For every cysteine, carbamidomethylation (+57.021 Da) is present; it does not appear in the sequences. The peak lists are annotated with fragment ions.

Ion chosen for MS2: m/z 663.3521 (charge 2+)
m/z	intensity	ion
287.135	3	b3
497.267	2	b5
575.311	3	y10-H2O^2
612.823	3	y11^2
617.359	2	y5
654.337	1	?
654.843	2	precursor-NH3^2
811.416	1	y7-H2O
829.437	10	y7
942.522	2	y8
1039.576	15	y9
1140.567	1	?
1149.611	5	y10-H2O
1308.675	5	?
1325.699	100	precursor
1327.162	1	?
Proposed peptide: TGQPLPDKDLNK
Probability: 0.90
Elemental formula: C57H96N16O20
Backbone bonds with an ion: 5 of 11
Source protein: Phosphoribosylformylglycinamidine synthase subunit PurL (purL, B2UP02)
Location: 437-448
Protein's organism: Akkermansia muciniphila
Neutral mass: 1324.690 Da

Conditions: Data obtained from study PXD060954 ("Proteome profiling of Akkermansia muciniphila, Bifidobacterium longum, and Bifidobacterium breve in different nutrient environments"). Sample from Akkermansia muciniphila ATCC BAA-835. Conditions of this sample: strain: ATCC BAA-835; treatment: monoculture; medium: BHI base medium; material: cell pellet; time: 24 h. The protease used was trypsin. Acquisition instrument: timsTOF Pro.